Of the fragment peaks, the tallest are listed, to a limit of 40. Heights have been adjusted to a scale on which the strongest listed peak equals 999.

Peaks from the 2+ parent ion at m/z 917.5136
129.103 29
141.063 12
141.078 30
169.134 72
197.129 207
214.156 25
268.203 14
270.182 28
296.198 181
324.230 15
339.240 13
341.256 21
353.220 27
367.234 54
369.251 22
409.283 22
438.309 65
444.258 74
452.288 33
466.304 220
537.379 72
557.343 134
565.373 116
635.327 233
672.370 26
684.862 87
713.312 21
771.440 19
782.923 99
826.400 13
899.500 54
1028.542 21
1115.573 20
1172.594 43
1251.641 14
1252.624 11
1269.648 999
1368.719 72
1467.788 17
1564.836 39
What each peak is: {"444.258": "y4", "557.343": "y5", "672.370": "y6", "771.440": "y7", "899.500": "y9", "1028.542": "y10", "1115.573": "y11", "1172.594": "y12", "1269.648": "y13", "635.327": "y13^2", "1368.719": "y14", "684.862": "y14^2", "1467.788": "y15", "1564.836": "y16", "782.923": "y16^2", "270.182": "b3", "367.234": "b4", "466.304": "b5", "565.373": "b6", "1251.641": "y13-H2O", "1252.624": "y13-NH3", "339.240": "a4", "438.309": "a5", "537.379": "a6", "169.134": "int(VP-CO)", "197.129": "int(VP)", "296.198": "int(VPV)", "353.220": "int(GVPV)"}
Ranking:
1. LGVPVVPGSEGAVDIPTAR (99%)
Modifications: none | Elemental formula: C81H136N22O26 | Monoisotopic mass: 1832.9996 Da | Error: +7.1 ppm | Intensity explained: 92% | Cleavages seen: 12 of 18 | Taxon: Nitratidesulfovibrio vulgaris

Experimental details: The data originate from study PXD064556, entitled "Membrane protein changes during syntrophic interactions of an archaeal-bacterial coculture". Organisms in this study: Nitratidesulfovibrio vulgaris str. Hildenborough and Methanococcus maripaludis S2. Recorded for this sample: material: whole cells; medium: CCMA medium, anaerobic, 37 °C; time: stationary phase. Cleaved with trypsin. The mass spectrometer used was Orbitrap Exploris 480, with HCD as the fragmentation method.